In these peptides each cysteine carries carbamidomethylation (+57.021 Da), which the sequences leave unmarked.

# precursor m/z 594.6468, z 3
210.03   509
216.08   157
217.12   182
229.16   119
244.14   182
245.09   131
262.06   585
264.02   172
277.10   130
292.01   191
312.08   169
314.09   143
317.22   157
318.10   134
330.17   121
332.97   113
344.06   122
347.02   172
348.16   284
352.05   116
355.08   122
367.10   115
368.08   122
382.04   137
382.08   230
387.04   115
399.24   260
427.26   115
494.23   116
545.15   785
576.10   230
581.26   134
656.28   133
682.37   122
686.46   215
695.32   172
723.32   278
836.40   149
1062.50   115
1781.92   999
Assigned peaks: 317.22 = y3, 399.24 = y7-H2O^2+, 686.46 = y6, 695.32 = a5, 723.32 = b5, 836.40 = b6, 1781.92 = precursor
Putative peptide: [Gln->pyro-Glu]-QREYYLMEQLKGIK
Assignment confidence: 90%
Chemical formula: C81H128N20O23S
Monoisotopic mass: 1780.9182 Da
Precursor error: +0.2 ppm
Cleavages seen: 4 of 13
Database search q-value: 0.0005
Measured neutral mass: 1780.919 Da
Order not shown by the fragments: Q1-Y5, M7-E8, Q9-K11, G12-K14

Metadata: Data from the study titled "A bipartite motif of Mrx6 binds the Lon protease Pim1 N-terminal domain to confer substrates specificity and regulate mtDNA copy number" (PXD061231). Sample: Saccharomyces cerevisiae. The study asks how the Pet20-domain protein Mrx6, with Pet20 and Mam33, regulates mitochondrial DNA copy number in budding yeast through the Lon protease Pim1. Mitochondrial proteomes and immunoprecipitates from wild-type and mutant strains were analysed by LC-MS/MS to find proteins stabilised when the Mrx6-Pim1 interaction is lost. The sample: material: mitochondria. The proteins were cleaved with trypsin. Instrument for these spectra: impact II. The software merged each recognised isotope cluster into one peak at charge 1.